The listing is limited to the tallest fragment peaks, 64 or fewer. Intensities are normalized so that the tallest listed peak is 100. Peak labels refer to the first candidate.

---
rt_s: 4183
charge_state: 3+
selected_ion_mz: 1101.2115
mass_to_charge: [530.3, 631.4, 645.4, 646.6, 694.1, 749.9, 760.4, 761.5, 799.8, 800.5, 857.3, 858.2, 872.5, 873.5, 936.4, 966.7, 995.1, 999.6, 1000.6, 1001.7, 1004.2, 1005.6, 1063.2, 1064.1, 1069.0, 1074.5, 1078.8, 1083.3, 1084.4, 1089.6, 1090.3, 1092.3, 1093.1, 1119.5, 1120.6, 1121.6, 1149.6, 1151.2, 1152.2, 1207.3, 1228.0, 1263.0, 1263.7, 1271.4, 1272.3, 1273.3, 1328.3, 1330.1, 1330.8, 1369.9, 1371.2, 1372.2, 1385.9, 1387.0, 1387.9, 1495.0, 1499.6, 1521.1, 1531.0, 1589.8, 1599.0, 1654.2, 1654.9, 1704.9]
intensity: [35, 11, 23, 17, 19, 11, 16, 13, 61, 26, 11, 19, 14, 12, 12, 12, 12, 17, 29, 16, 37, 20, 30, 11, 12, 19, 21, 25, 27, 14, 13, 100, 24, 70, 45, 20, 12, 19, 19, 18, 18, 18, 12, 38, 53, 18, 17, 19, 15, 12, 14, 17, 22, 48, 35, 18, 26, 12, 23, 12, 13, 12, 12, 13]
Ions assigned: 530.3 y5 | 645.4 y6 | 694.1 y13++ | 760.4 y7 | 799.8 y15++ | 857.3 y16++ | 872.5 b8-NH3 | 936.4 y18++ | 995.1 y28+++ | 1004.2 b9 | 1063.2 y30+++ | 1092.3 y21++ | 1119.5 b10 | 1120.6 b10 iso1 | 1149.6 y22++ | 1151.2 b22++ | 1207.3 y23++ | 1271.4 y24++ | 1371.2 y26++ | 1387.0 b26++ | 1499.6 y14 | 1589.8 b15 | 1599.0 y15
Suggested sequence: N(+0.98)GFIQSLKDDPSQSANVLGEAQKLN(+0.98)DSQAPK
Probability: 0.60
Runners-up: N(+0.98)GFIQSLKDDPSQSAN(+0.98)VLGEAQKLNDSQAPK (0.15); N(+0.98)GFIQSLKDDPSQSANVLGEAQKLNDSQ(+0.98)APK (0.10); N(+0.98)GFIQSLKDDPSQSANVLGEAQ(+0.98)KLNDSQAPK (0.10)
The fragments leave the site open.
Source protein: Immunoglobulin G-binding protein A (spa, P38507) | Position in protein: 62-92 | Protein's organism: Staphylococcus aureus

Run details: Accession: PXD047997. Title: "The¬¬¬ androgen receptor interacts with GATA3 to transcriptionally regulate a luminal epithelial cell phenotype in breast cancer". The sample is from Homo sapiens. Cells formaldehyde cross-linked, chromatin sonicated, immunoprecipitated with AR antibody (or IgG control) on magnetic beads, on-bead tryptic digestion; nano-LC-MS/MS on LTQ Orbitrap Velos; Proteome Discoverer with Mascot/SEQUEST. The proteins had been digested by trypsin. Acquired on LTQ Orbitrap Velos with CID. The fragment scans are low resolution (about ±0.5 m/z).